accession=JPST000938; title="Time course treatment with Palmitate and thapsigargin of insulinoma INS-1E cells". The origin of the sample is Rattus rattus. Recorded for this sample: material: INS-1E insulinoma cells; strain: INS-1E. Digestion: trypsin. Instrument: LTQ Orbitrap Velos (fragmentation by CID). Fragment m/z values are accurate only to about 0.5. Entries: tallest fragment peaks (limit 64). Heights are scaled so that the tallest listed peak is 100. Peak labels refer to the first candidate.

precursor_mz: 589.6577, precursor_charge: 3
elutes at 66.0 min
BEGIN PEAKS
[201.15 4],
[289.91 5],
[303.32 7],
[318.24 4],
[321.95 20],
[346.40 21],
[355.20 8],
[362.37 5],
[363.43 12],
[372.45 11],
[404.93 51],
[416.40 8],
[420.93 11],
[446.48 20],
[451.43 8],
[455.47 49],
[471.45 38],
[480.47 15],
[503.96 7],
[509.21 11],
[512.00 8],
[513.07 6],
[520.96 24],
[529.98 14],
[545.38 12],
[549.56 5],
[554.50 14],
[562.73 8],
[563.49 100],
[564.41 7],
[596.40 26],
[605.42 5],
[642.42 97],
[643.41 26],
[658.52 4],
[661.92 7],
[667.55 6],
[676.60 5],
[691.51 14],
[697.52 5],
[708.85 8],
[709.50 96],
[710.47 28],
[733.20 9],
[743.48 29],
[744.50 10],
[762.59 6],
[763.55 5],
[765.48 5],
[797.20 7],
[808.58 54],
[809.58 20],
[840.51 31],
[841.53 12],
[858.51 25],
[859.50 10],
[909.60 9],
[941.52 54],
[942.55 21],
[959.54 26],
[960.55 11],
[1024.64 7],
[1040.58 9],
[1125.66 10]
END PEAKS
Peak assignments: 303.32 y2 | 321.95 y5++ | 362.37 b1 | 363.43 y6-H2O++ | 372.45 y6++ | 404.93 b5++ | 416.40 y3 | 420.93 y7-H2O++ | 446.48 b6-H2O++ | 455.47 b6++ | 471.45 y8-H2O++ | 480.47 y8++ | 503.96 b7-H2O++ | 520.96 y9-H2O++ | 529.98 y9++ | 545.38 y4 | 554.50 b8-H2O++ | 563.49 b8++ | 596.40 b3 | 642.42 y5 | 643.41 y5 isotope | 667.55 b10-H2O++ | 676.60 b10++ | 691.51 b4-H2O | 709.50 b4 | 710.47 b4 isotope | 733.20 b11++ | 743.48 y6 | 744.50 y6 isotope | 797.20 b12++ | 808.58 b5 | 809.58 b5 isotope | 858.51 y7 | 859.50 y7 isotope | 909.60 b6 | 959.54 y8 | 960.55 y8 isotope | 1024.64 b7 | 1040.58 y9-H2O | 1125.66 b8
Assignment: (+304.21)-GFSIVTDTPELQR (near certain)
Molecular formula: C71[13C]7H127N20[15N]O25
Error: -0.3 ppm
Bond coverage: 11 of 12
Protein: Lasp-2 (Nebl, A6JM82)
Order not fixed by the main ion series: F2-S3